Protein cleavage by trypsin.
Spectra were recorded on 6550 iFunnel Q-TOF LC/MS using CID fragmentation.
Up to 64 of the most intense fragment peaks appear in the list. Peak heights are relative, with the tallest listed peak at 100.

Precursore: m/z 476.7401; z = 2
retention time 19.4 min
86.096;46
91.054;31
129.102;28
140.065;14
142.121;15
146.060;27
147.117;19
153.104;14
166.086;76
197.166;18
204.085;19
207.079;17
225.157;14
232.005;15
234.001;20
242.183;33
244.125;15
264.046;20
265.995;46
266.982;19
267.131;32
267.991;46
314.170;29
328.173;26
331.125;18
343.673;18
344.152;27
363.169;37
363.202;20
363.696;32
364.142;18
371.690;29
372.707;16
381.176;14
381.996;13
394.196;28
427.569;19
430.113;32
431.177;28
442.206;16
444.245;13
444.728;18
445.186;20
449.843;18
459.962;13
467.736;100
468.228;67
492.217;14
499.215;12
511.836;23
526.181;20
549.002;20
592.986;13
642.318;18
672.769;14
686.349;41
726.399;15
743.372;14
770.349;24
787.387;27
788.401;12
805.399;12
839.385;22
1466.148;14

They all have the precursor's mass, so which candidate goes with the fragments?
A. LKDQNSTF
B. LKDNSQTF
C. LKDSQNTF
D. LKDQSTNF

Answer: C
Matches (b and y ions) = 8 for A, 8 for B, 10 for C and 6 for D.

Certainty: 0.98
Fragment matches:
| m/z | ion |
|---|---|
| 467.736 | p-18^2 |
| 166.086 | y1 |
| 468.228 | p-17^2 |
| 86.096 | imm(L/I) |
| 686.349 | b6 |
| 363.169 | y3-18 |
| 242.183 | b2 |
| 267.131 | y2 |
| 394.196 | b7^2 |
| 344.152 | int. QNT |
| 787.387 | b7 |
| 770.349 | b7-17 |
| 839.385 | y7 |
| 364.142 | y3-17 |
| 343.673 | b6^2 |
| 331.125 | int. DSQ |
| 381.176 | y3 |
| 225.157 | b2-17 |
| 492.217 | y4-17 |
| 444.245 | b4 |